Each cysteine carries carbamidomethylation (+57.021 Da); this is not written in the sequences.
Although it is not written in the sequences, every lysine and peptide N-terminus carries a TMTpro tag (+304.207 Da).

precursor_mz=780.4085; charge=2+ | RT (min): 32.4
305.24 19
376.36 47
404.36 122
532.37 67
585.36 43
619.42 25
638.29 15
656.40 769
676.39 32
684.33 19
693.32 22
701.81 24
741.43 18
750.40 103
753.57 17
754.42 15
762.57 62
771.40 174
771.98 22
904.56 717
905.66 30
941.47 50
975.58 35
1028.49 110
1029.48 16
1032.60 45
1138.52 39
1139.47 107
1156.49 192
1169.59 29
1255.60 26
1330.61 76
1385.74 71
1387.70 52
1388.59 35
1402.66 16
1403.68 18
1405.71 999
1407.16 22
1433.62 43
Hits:
1) VQSGLDAGHSER, probability 99%
Chemical formula: C58[13C]7H107N19[15N]2O23
Monoisotopic mass: 1558.8024 Da
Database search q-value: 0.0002
Precursor neutral mass: 1558.802 Da
Residues the ladder does not order: L5-D6, S10-E11
Annotated peaks: 585.36 -> y5; 656.40 -> y6; 941.47 -> y9; 1028.49 -> y10; 1156.49 -> y11; 404.36 -> b1; 532.37 -> b2; 619.42 -> b3; 676.39 -> b4; 904.56 -> b6; 975.58 -> b7; 1032.60 -> b8; 1169.59 -> b9; 1385.74 -> b11; 638.29 -> y6-H2O; 1138.52 -> y11-H2O; 1139.47 -> y11-NH3; 376.36 -> a1; 905.66 -> b6 isotope; 1029.48 -> y10 isotope

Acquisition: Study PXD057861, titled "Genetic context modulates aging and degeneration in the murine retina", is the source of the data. Organism of origin: Mus musculus. Conditions of this sample: material: retina; mixed conditions: nine mouse strains at 4, 12 and 18 months, both sexes, plus pooled carrier channel. Protein digestion was performed with trypsin. Instrument = Orbitrap Eclipse; fragmentation = CID. Fragment tolerance: 0.5 m/z.